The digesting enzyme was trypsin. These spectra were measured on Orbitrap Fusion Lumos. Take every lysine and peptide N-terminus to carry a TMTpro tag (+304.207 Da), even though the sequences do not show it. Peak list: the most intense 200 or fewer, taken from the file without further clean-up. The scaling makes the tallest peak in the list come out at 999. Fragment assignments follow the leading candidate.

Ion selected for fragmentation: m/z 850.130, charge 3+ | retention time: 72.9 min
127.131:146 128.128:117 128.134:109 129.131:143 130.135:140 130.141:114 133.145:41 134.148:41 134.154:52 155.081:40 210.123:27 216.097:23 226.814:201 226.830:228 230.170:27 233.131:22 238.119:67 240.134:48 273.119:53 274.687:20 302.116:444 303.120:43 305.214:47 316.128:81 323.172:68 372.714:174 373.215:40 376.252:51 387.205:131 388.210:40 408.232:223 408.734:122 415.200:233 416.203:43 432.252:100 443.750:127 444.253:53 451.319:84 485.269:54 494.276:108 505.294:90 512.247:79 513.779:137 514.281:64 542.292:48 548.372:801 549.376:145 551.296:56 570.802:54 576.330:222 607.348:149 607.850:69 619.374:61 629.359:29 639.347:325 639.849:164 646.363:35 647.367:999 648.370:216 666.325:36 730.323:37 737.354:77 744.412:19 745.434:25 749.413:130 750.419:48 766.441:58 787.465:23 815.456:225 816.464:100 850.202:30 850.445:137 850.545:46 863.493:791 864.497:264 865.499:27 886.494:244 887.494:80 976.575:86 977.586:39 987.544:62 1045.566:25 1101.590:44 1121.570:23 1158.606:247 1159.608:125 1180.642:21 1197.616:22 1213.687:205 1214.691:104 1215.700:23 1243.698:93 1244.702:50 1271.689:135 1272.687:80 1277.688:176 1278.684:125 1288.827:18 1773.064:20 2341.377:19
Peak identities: y1 451.319 | y2 548.372 | y2^2 274.687 | y3 766.441 | y4 863.493 | y4^2 432.252 | y5 976.575 | y7 1180.642 | y8 1277.688 | y8^2 639.347 | b1 376.252 | b2 505.294 | b3 576.330 | b4 647.367 | b6 815.456 | b7 886.494 | b8 987.544 | b10 1101.590 | b11 1158.606 | b12 1271.689 | y3-NH3 749.413 | y8-CH4SO 1213.687 | y8-CH4SO^2 607.348 | b4-H2O 629.359 | a4 619.374 | a6 787.465 | a12 1243.698 | int PG 155.081 | int TGG 216.097 | int AAP 240.134 | int TGGG 273.119 | int PGM(ox) 302.116 | int PW(diox) 316.128 | int IPGM(ox) 415.200 | int PGM(ox)LPW(diox) 730.323 | cleaved tag 305.214 | tag reporter 127.131 | tag reporter 128.128 | tag reporter 128.134 | tag reporter 129.131 | tag reporter 130.135 | tag reporter 130.141 | tag reporter 133.145 | tag reporter 134.148 | tag reporter 134.154 | int PGM(ox) isotope 303.120 | int IPGM(ox) isotope 416.203 | y2 isotope 549.376 | y8-CH4SO^2 isotope 607.850 | y8^2 isotope 639.849 | b4 isotope 648.370 | y3-NH3 isotope 750.419 | b6 isotope 816.464 | y4 isotope 864.497 | y4 2nd isotope 865.499 | b7 isotope 887.494 | y5 isotope 977.586 | b11 isotope 1159.608 | y8-CH4SO isotope 1214.691 | y8-CH4SO 2nd isotope 1215.700 | a12 isotope 1244.702 | b12 isotope 1272.687 | y8 isotope 1278.684
Potential peptides:
#1 AEAAPAATGGGIPGM(ox)LPW(diox)PK (0.80)
#2 AEAAPAATGGGIP(ox)GMLPW(diox)PK (0.05)